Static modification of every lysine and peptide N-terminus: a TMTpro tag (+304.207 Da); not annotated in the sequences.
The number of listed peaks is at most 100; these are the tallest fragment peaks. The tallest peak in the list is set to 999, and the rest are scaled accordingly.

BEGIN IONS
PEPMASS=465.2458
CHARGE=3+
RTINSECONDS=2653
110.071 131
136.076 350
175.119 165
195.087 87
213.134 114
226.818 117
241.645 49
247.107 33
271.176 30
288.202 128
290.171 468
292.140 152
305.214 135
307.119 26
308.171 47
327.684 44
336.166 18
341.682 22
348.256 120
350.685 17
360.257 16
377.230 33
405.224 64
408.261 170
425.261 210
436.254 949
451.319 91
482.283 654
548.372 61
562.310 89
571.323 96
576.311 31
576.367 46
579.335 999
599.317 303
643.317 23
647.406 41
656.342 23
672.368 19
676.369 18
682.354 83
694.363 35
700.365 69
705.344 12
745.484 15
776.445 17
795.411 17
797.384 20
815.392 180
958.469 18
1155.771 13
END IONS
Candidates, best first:
1) MYTDPGHIR: 0.99
Mods: only the fixed ones
Formula: C55[13C]7H97N15[15N]2O17S
Monoisotopic mass: 1392.7145 Da
Error: +0.8 ppm
Protein: Tryptophan--tRNA ligase (trpS, Q6MQG1)
Protein's organism: Bdellovibrio bacteriovorus
Observed mass: 1392.716 Da
Order taken from the database: none
Assigned peaks: [(110.071, "H immonium"), (136.076, "Y immonium"), (175.119, "y1"), (195.087, "internal GH"), (213.134, "y3²⁺"), (241.645, "y4²⁺"), (271.176, "y2-NH3"), (288.202, "y2"), (290.171, "y5²⁺"), (292.140, "internal PGH"), (305.214, "cleaved tag"), (308.171, "internal GHI"), (405.224, "internal PGHI"), (408.261, "a1"), (425.261, "y3"), (436.254, "b1"), (482.283, "y4"), (562.310, "y5-NH3"), (571.323, "a2"), (579.335, "y5"), (599.317, "b2"), (672.368, "a3"), (682.354, "b3-H2O"), (694.363, "y6"), (700.365, "b3"), (795.411, "y7"), (797.384, "b4-H2O"), (815.392, "b4"), (958.469, "y8")]

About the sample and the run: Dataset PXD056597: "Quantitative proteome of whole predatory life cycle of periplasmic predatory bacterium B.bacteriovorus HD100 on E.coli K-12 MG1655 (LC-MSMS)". The sample derives from Bdellovibrio bacteriovorus HD100. Experimental condition: strain: HD100 and K-12 MG1655; material: cell pellet; genotype: wild type; medium: Ca/HEPES buffer. For digestion, trypsin was used. Data acquired on Orbitrap Fusion Lumos.